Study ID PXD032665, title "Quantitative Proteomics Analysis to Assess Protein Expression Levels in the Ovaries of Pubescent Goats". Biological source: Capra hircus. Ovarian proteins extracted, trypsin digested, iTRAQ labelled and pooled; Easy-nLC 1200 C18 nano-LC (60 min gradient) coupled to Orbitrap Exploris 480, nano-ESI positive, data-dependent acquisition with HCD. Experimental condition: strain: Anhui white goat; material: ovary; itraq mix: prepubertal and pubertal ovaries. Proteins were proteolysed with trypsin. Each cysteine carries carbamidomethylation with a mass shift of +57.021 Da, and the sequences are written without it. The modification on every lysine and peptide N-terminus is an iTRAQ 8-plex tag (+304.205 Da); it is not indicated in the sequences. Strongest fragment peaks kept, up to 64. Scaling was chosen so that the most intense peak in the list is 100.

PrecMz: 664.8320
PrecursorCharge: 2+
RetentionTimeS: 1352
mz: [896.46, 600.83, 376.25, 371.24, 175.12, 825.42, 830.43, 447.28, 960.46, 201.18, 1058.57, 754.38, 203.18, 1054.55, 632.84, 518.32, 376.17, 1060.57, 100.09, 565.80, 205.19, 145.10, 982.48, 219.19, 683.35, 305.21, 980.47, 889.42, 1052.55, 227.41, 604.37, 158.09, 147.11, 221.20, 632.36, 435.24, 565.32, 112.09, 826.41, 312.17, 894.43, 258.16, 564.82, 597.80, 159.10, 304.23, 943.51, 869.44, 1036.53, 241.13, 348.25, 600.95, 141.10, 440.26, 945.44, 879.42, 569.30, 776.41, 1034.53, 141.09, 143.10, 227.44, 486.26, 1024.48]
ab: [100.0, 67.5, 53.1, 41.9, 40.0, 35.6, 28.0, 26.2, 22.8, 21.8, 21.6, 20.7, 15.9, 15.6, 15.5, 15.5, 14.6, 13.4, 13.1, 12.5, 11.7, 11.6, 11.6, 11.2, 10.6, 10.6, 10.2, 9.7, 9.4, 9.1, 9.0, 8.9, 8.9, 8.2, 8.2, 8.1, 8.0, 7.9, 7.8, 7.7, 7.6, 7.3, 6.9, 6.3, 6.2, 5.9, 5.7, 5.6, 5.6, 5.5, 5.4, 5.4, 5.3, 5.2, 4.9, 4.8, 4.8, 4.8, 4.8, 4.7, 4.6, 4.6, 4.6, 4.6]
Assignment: AAANM(ox)DLM(ox)R
Est. probability: 0.99
Not ruled out: none
Formula: C46[13C]7H93N16[15N]O18S2
Calculated mass: 1327.6531 Da
Cleavages seen: 6 of 8
Observed mass: 1327.649 Da
Residues whose order the peaks leave open: M5-D6, L7-M8
Assigned peaks: 175.12: y1, 435.24: y3, 376.25: b1, 447.28: b2, 518.32: b3, 632.36: b4, 894.43: b6, 158.09: y1-NH3, 486.26: y4-CH4SO, 830.43: b6-CH4SO, 943.51: b7-CH4SO, 604.37: a4, 112.09: immonium R-NH3, 305.21: tag ion